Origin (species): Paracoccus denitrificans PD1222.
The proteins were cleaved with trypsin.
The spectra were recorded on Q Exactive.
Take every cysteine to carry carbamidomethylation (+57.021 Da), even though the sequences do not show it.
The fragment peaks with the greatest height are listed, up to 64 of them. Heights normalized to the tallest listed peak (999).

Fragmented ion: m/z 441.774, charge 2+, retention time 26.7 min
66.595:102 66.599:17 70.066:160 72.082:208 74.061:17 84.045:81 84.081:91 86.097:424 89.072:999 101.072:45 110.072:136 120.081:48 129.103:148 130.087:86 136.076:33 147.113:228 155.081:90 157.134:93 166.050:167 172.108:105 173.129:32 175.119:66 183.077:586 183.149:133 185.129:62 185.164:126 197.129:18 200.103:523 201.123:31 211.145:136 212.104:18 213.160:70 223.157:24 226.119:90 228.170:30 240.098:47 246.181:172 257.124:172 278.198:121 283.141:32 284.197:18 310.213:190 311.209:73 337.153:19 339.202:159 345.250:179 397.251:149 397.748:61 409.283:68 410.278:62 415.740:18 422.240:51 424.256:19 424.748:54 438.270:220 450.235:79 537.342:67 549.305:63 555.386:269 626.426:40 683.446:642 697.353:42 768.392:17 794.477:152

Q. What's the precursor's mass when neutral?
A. Multiplying (m/z − 1.00728) by 2 gives a neutral mass of 881.533 Da.

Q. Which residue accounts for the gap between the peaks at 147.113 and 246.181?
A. The difference is 99.068, which corresponds to valine (V), residue mass 99.068.

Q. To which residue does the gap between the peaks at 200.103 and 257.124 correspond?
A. The two peaks differ by 57.021; this matches glycine (G), residue mass 57.021.

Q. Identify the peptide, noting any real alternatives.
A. {"AQGAPIVVK": 0.99}

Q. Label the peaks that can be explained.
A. 147.113 = y(1), 246.181 = y(2), 345.250 = y(3), 555.386 = y(5), 278.198 = y(5)²⁺, 626.426 = y(6), 683.446 = y(7), 200.103 = b(2), 257.124 = b(3), 129.103 = y(1)-H2O, 130.087 = y(1)-NH3, 228.170 = y(2)-H2O, 794.477 = y(8)-NH3, 183.077 = b(2)-NH3, 240.098 = b(3)-NH3, 172.108 = a(2), 183.149 = PI-CO internal, 185.164 = IV-CO internal, 211.145 = PI internal, 213.160 = IV internal, 226.119 = GAP internal, 310.213 = PIV internal, 339.202 = GAPI internal, 409.283 = PIVV internal, 70.066 = imm. P, 72.082 = imm. V, 84.045 = imm. Q-NH3, 84.081 = imm. K-NH3, 86.097 = imm. L/I, 101.072 = imm. Q

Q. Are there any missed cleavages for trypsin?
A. No missed sites.